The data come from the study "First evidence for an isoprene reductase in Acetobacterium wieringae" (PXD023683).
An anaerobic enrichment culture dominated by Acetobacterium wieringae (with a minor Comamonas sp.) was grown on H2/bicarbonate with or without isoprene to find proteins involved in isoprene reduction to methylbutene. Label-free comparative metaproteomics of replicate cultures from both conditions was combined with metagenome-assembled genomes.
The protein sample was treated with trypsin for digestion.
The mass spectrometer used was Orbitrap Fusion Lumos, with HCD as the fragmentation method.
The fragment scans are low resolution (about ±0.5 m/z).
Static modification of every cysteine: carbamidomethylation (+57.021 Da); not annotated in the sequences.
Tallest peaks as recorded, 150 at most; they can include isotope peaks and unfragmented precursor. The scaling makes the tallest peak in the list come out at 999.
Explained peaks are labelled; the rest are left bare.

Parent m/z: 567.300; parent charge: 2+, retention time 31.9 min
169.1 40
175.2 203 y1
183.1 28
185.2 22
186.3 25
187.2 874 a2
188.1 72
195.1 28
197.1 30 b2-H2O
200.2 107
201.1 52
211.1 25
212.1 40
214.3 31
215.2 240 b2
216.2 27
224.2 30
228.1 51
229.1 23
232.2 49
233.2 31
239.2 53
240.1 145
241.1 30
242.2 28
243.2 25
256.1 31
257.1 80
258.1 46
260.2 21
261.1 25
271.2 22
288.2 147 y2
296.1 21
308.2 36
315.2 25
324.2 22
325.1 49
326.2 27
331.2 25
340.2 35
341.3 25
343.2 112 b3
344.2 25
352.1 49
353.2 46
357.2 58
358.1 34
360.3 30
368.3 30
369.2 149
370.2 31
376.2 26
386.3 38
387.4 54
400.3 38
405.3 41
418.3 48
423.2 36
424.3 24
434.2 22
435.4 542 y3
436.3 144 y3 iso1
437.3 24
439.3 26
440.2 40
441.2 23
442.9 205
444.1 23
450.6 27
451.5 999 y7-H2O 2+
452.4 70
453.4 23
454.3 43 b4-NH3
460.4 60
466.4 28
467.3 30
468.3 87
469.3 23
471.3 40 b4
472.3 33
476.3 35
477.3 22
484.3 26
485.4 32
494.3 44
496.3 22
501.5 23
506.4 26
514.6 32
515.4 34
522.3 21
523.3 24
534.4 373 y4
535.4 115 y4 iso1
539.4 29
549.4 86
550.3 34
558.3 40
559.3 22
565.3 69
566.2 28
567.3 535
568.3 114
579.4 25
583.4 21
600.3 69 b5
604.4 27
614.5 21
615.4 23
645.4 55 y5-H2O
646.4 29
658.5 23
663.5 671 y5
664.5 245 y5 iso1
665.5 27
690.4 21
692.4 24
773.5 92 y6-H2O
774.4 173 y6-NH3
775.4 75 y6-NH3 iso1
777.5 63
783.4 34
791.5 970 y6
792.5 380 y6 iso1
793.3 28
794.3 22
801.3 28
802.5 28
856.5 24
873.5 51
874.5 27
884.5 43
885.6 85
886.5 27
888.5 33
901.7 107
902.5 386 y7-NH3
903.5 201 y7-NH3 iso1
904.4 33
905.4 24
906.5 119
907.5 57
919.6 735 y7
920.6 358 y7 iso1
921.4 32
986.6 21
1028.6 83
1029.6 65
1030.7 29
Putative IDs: {"DVQQEVFIR": "near certain"}
PTMs: none
Molecular formula: C50H80N14O16
Calculated monoisotopic mass: 1132.5877 Da
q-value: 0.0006
Measured neutral mass: 1132.585 Da
Order not fixed by the main ion series: D1-V2